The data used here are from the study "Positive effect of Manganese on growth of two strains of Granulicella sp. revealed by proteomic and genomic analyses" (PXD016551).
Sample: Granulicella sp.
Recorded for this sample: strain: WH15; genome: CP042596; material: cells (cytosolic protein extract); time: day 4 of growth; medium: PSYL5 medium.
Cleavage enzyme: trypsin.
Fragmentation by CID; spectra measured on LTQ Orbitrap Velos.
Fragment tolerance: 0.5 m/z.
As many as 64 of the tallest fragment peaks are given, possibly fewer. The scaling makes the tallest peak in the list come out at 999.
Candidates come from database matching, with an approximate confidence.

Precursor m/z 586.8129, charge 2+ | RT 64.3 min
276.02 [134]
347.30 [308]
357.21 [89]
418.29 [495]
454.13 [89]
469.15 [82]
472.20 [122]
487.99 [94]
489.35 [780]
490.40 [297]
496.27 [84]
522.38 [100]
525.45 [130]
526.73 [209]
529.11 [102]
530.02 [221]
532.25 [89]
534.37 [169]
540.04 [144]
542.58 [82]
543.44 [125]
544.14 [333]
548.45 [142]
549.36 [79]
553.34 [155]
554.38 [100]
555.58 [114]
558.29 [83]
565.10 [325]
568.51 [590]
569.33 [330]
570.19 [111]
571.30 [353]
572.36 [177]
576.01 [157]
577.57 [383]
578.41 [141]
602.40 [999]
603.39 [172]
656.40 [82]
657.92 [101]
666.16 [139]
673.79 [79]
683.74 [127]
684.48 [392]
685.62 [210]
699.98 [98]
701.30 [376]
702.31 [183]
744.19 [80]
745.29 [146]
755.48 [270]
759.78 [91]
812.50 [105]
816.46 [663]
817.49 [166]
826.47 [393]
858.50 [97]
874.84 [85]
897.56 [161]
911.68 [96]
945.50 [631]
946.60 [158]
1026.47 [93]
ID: GGIEDVIAAAEK - 0.50; alternatively GGIEDVLAAAEK - 0.50
I/L variants: identical fragment masses.
Peak identities for the leading candidate: y3 347.30, b4 357.21, y4 418.29, b5 472.20, y5 489.35, y5 M+1 490.40, y10^2+ 530.02, b6-18 553.34, b6 571.30, b6 M+1 572.36, prec-18^2+ 577.57, y6 602.40, y6 M+1 603.39, b7 684.48, b7 M+1 685.62, y7 701.30, y7 M+1 702.31, b8 755.48, y8 816.46, y8 M+1 817.49, b9 826.47, b10 897.56, y9 945.50, y9 M+1 946.60, b11 1026.47